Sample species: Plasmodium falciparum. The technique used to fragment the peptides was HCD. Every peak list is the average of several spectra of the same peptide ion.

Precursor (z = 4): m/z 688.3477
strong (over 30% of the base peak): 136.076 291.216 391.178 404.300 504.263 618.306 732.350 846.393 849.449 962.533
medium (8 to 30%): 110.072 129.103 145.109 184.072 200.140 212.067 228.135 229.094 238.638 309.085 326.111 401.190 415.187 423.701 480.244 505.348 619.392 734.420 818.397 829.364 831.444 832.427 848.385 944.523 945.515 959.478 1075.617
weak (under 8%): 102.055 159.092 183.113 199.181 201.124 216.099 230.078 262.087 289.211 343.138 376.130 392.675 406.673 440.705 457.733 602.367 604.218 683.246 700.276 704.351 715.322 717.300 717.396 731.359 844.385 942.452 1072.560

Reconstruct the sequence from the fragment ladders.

For the precursor at m/z 688.3477 in charge state 4+, the neutral mass is 2749.362 Da.

The y ladder begins at 19.018 (water plus a proton) and is read from the C-terminus:
y1 291.216: +272.198 = K(+144.10)
y2 404.300: +113.084 = L/I
y3 505.348: +101.048 = T
y4 619.392: +114.044 = N
y5 734.420: +115.028 = D
y6 849.449: +115.029 = D
y7 962.533: +113.084 = L/I
y8 1075.617: +113.084 = L/I
Mass difference, last y ion to MH+: 1674.75 = unidentified residues

b series | from N-terminus | start H+ (1.007):
b2 391.178: +390.171 = perhaps D + M, after taking off the terminal +144.10 (order unknown)
b3 504.263: +113.085 = L/I
b4 618.306: +114.043 = N
b5 732.350: +114.044 = N
b6 846.393: +114.043 = N
b7 959.478: +113.085 = L/I
b8 1072.560: +113.082 = L/I

Between the cleavages of b 1072.560 and y 1075.617, by the precursor mass: 603.20 = unidentified residues

Sequence with mass gaps: {390.171}LNNNLL{603.20}LLDDNTLK(+144.10). I and L are not distinguished.

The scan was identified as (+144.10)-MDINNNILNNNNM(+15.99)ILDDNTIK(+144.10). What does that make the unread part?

390.171 = (+144.10)-MD (calculated 390.169)
603.20 = NNNNM(+15.99) (calculated 603.207)
Whole peptide: calculated 2749.362 Da, measured 2749.362.

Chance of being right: 0.99
Ion assignments:
- whole tag, 145.11
- IN-CO internal, 200.14
- NT internal, 216.10
- IN internal, 228.14
- NN internal, 229.09
- DN internal, 230.08
- NM(+15.99) internal, 262.09
- y1, 291.22
- NNN internal, 343.14
- NNM(+15.99) internal, 376.13
- b2, 391.18
- y2, 404.30
- b3, 504.26
- y3, 505.35
- y4-NH3, 602.37
- b4, 618.31
- y4, 619.39
- a5, 704.35
- b5-NH3, 715.32
- y5-NH3, 717.40
- b5, 732.35
- y5, 734.42
- a6, 818.40
- b6-NH3, 829.36
- y6-H2O, 831.44
- y6-NH3, 832.43
- b6, 846.39
- y6, 849.45
- b7-NH3, 942.45
- y7-H2O, 944.52
- y7-H2O M+1, 945.52
- b7, 959.48
- y7, 962.53
- b8, 1072.56
- y8, 1075.62